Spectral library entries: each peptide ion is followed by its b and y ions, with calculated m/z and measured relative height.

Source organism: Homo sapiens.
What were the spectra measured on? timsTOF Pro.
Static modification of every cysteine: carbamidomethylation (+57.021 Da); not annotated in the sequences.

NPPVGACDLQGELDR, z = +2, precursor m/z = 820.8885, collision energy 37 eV
403.23 100 y(3)
408.22 41 b(4)
589.29 39 y(5)
717.35 71 y(6)
830.44 44 y(7)
924.42 74 b(9)
945.46 88 y(8)
1105.49 59 y(9)
1176.53 37 y(10)
1233.55 52 y(11)
1429.67 41 y(13)

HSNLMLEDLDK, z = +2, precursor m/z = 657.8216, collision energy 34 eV
339.14 100 b(3)
375.22 85 y(3)
583.27 60 b(5)
732.38 99 y(6)
863.42 43 y(7)
940.42 60 b(8)
976.50 75 y(8)
1090.54 64 y(9)

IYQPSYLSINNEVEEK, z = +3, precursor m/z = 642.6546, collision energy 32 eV
761.38 82 y(13)++
825.40 100 y(14)++
1293.65 28 b(11)

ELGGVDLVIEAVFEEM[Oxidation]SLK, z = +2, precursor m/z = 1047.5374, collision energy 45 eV
357.18 100 b(4)
684.36 84 b(7)
899.42 74 y(7)
1198.57 13 y(10)
1410.72 90 y(12)

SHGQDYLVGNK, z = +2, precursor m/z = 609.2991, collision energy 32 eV
225.10 100 b(2)
282.12 51 b(3)
318.18 56 y(3)
417.25 57 y(4)
525.21 70 b(5)
688.27 61 b(6)
693.39 39 y(6)
801.35 91 b(7)
808.42 23 y(7)
900.42 47 b(8)
936.48 46 y(8)
957.44 50 b(9)
993.50 51 y(9)
1130.56 77 y(10)

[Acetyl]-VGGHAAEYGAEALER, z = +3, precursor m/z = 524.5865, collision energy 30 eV
304.16 64 y(2)
393.19 73 b(4)
417.25 51 y(3)
488.28 24 y(4)
617.33 100 y(5)
688.36 26 y(6)

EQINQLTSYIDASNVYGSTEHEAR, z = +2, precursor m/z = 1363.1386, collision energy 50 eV
258.11 100 b(2)
375.20 49 y(3)
726.38 72 b(6)
886.40 76 y(8)
914.46 9 b(8)
1676.81 7 b(15)

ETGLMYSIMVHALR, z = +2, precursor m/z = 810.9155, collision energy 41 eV
288.12 59 b(3)
359.24 54 y(3)
401.20 23 b(4)
496.30 41 y(4)
532.24 36 b(5)
595.37 66 y(5)
695.31 32 b(6)
726.41 37 y(6)
782.34 34 b(7)
839.49 100 y(7)
926.52 49 y(8)
1089.59 19 y(9)
1220.63 41 y(10)